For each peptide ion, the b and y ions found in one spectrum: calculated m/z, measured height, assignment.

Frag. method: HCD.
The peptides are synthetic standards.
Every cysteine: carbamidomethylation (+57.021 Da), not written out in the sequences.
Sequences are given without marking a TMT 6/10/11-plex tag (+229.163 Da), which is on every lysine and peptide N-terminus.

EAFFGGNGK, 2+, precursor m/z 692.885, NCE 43
(359.213 999)(b1) (376.276 190)(y1) (430.250 899)(b2) (433.297 250)(y2)
(547.340 120)(y3) (577.318 559)(b3) (604.362 170)(y4) (661.383 370)(y5)
(724.387 150)(b4) (781.408 100)(b5) (808.451 210)(y6) (838.430 70)(b6)
(952.473 70)(b7) (955.520 110)(y7) (1026.557 110)(y8)

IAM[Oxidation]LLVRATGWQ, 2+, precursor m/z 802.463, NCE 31
(147.076 330)(y1) (333.156 120)(y2) (343.254 999)(b1) (390.177 60)(y3)
(414.291 420)(b2) (491.225 60)(y4) (521.836 140)(b7²⁺) (561.327 130)(b3)
(562.262 50)(y5) (607.878 80)(b9²⁺) (636.389 100)(b10²⁺) (674.411 120)(b4)
(718.363 180)(y6) (729.429 599)(b11²⁺) (787.495 150)(b5) (817.432 170)(y7)
(886.563 170)(b6) (930.516 180)(y8) (1043.600 170)(y9) (1190.635 70)(y10)
(1261.672 200)(y11) (1457.850 50)(b11)

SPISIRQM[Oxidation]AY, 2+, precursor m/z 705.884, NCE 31
(182.081 100)(y1) (253.118 70)(y2) (317.202 999)(b1) (400.154 20)(y3)
(442.282 250)(b6²⁺) (506.311 90)(b7²⁺) (527.339 280)(b3) (579.829 60)(b8²⁺)
(614.371 340)(b4) (684.313 20)(y5) (727.455 260)(b5) (883.556 50)(b6)
(884.429 60)(y7) (997.514 20)(y8) (1094.566 300)(y9)

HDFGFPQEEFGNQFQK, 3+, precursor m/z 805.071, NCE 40
(184.118 10)(b1²⁺) (241.632 30)(b2²⁺) (315.166 50)(b3²⁺) (343.677 220)(b4²⁺)
(367.229 310)(b1) (376.276 729)(y1) (417.211 90)(b5²⁺) (465.737 20)(b6²⁺)
(482.256 819)(b2) (504.334 589)(y2) (529.766 40)(b7²⁺) (594.288 40)(b8²⁺)
(629.324 310)(b3) (651.403 480)(y3) (686.346 999)(b4) (779.461 90)(y4)
(833.414 989)(b5) (893.504 50)(y5) (930.467 20)(b6) (950.526 120)(y6)
(1058.526 60)(b7) (1097.594 50)(y7) (1187.568 30)(b8) (1226.637 10)(y8)
(1316.611 20)(b9)

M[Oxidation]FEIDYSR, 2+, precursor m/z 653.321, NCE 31
(175.119 25)(y1) (262.151 4)(y2) (377.206 10)(b1) (425.214 146)(y3)
(524.274 3)(b2) (540.241 4)(y4) (653.317 999)(b3) (766.401 6)(b4)
(782.368 6)(y6) (881.428 50)(b5) (929.436 17)(y7) (1044.491 6)(b6)
(1131.523 4)(b7)

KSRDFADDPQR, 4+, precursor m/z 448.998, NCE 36
(175.119 180)(y1) (200.619 40)(y3²⁺) (277.525 30)(b3³⁺) (303.178 30)(y2)
(315.868 190)(b4³⁺) (388.569 30)(b6³⁺) (400.230 959)(y3) (426.912 320)(b7³⁺)
(465.254 999)(b8³⁺) (497.605 30)(b9³⁺) (515.257 60)(y4) (582.351 20)(b6²⁺)
(630.284 50)(y5) (639.864 50)(b7²⁺) (697.377 90)(b8²⁺)

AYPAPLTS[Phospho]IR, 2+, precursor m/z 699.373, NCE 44
(175.119 649)(y1) (288.203 190)(y2) (301.207 999)(b1) (464.271 629)(b2)
(561.323 80)(b3) (632.361 410)(b4) (729.413 20)(b5) (842.497 30)(b6)

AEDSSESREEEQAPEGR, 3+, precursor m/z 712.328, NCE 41
(175.119 350)(y1) (229.622 30)(y4²⁺) (232.140 999)(y2) (301.207 160)(b1)
(361.183 50)(y3) (430.250 180)(b2) (458.236 490)(y4) (529.273 300)(y5)
(545.277 619)(b3) (546.262 170)(b8²⁺) (600.784 30)(y10²⁺) (610.783 50)(b9²⁺)
(632.309 210)(b4) (644.300 559)(y11²⁺) (657.331 280)(y6) (675.305 160)(b10²⁺)
(708.821 30)(y12²⁺) (719.341 260)(b5) (739.826 390)(b11²⁺) (752.337 50)(y13²⁺)
(786.374 280)(y7) (795.853 579)(y14²⁺) (803.855 460)(b12²⁺) (839.374 230)(b13²⁺)
(848.383 360)(b6) (853.367 100)(y15²⁺) (887.900 40)(b14²⁺) (915.417 200)(y8)
(917.888 60)(y16²⁺) (935.416 100)(b7) (952.421 180)(b15²⁺) (980.932 160)(b16²⁺)
(1044.459 220)(y9) (1478.644 20)(b11)

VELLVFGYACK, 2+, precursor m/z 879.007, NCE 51
(329.239 390)(b1) (376.276 70)(y1) (458.281 999)(b2) (536.306 50)(y2)
(571.365 370)(b3) (607.344 30)(y3) (684.449 140)(b4) (783.518 30)(b5)